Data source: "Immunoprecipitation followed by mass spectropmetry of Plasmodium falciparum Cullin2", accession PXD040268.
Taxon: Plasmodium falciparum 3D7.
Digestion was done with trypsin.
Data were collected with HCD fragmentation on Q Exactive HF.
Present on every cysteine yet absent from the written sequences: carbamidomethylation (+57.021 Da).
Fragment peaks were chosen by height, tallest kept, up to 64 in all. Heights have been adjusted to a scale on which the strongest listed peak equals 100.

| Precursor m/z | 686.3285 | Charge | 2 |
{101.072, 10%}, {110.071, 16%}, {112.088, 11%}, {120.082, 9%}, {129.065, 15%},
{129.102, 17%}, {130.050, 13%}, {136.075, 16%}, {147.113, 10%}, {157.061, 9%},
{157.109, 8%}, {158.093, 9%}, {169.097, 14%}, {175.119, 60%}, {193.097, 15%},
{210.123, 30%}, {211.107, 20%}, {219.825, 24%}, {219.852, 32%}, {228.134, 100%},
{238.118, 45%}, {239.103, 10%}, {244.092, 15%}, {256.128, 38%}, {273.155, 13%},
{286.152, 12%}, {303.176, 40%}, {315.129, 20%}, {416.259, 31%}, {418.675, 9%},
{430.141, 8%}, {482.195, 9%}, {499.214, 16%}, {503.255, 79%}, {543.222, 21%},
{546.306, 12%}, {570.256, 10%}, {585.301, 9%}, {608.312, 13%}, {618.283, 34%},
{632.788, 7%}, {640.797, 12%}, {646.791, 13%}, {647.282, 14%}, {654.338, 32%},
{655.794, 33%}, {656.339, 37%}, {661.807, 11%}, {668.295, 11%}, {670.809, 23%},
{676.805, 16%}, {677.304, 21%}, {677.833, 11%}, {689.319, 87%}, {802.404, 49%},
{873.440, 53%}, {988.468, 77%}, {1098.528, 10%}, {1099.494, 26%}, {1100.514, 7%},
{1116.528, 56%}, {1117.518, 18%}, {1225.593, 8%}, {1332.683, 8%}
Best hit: [Acetyl]-NVQDAIADAEQR
Reliability: more likely than not
Neutral mass: 1370.642 Da
Fragment matches:
* 228.134 = a2
* 689.319 = y6
* 503.255 = y4
* 988.468 = y9
* 175.119 = y1
* 1116.528 = y10
* 873.440 = y8
* 802.404 = y7
* 238.118 = b2-H2O
* 303.176 = y2
* 256.128 = b2
* 618.283 = y5
* 1099.494 = y10-NH3
* 315.129 = internal QDA
* 499.214 = b4
* 244.092 = internal QD
* 129.065 = a1
* 286.152 = y2-NH3
* 112.088 = immonium R-NH3
* 570.256 = b5
* 101.072 = immonium Q
* 239.103 = b2-NH3
* 158.093 = y1-NH3
* 157.061 = b1
* 157.109 = y1-H2O